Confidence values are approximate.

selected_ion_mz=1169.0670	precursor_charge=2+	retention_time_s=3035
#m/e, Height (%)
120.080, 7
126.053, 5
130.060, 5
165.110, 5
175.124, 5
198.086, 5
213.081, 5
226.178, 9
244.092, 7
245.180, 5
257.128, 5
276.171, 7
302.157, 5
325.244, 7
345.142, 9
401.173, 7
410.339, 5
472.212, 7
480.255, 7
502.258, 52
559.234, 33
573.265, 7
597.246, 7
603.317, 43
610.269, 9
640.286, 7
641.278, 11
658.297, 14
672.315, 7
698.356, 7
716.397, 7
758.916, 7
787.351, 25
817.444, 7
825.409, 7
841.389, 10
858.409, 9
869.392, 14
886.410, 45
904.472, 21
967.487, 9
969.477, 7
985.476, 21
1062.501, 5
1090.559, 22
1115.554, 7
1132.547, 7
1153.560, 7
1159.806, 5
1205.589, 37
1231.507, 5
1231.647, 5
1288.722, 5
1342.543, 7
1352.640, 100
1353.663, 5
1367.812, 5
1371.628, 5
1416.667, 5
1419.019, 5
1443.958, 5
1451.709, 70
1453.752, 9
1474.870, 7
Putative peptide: DVTNEVEVVFDWSTLTPETR
Match probability: 99%
Lower-ranked matches: none close
Modifications: none
Formula: C103H157N25O37
Calculated monoisotopic mass: 2336.1172 Da
Precursor mass error: +1.0 ppm
Share of listed intensity explained: 70%
Backbone bonds with an ion: 13 of 19
Neutral mass: 2336.119 Da
Marked peaks: 1352.640 y11 | 1451.709 y12 | 502.258 y4 | 886.410 b8 | 603.317 y5 | 1205.589 y10 | 559.234 b5 | 787.351 b7 | 1090.559 y9 | 904.472 y8 | 985.476 b9 | 869.392 b8-NH3 | 658.297 b6 | 641.278 b6-NH3 | 345.142 internal TNE | 967.487 b9-H2O | 276.171 y2 | 716.397 y6 | 817.444 y7 | 120.080 F immonium | 244.092 internal NE | 640.286 b6-H2O | 1132.547 b10

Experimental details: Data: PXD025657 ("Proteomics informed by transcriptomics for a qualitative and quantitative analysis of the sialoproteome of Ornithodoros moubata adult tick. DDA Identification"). Sampled organism(s): Ornithodoros moubata. Conditions of this sample: material: saliva; time: adult. Protease for the digest: trypsin. Tandem mass spectra were obtained on TripleTOF 6600.